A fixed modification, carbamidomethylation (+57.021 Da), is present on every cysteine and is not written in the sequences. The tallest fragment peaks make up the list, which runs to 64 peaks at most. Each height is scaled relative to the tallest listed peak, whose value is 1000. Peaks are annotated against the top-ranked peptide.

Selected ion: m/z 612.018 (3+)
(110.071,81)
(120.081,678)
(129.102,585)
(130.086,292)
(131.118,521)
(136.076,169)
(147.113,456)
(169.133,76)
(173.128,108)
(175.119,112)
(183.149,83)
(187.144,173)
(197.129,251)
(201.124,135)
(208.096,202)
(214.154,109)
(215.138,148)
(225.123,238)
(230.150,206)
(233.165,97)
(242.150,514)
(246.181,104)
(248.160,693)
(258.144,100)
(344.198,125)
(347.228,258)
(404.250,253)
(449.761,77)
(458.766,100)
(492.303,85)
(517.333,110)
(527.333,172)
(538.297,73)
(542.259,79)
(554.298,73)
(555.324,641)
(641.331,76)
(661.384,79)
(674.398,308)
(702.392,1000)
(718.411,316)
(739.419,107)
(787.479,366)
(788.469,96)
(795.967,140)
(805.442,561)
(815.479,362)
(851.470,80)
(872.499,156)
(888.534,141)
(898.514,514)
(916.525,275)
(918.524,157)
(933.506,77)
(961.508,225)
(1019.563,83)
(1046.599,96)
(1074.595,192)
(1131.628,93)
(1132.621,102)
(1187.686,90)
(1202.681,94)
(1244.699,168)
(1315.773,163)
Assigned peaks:
147.113  y1
246.181  y2
347.228  y3
661.384  y6
718.411  y7
805.442  y8
918.524  y9
1019.563  y10
555.324  b5
702.392  b6
815.479  b7
916.525  b8
458.766  b8^2
129.102  y1-H2O
130.086  y1-NH3
120.081  b2-NH3^2
538.297  b5-NH3
898.514  b8-H2O
449.761  b8-H2O^2
527.333  a5
674.398  a6
787.479  a7
888.534  a8
173.128  int LS-CO
187.144  int LT-CO
197.129  int LT-H2O
201.124  int LS
215.138  int LT
258.144  int LSG
Suggested sequence: RVEGLFLTLSGSNLTVK (firm, 99%)
Modifications: none
Chemical formula: C82H140N22O25
Monoisotopic mass: 1833.0360 Da
Explained intensity: 60%
Cleavages seen: 10 of 16
Precursor neutral mass: 1833.032 Da

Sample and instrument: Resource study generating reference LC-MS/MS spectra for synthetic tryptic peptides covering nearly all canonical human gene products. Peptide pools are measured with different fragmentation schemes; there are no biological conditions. Experimental condition: run type: standard. Fragmentation by HCD. Sample: chemically synthesised peptides.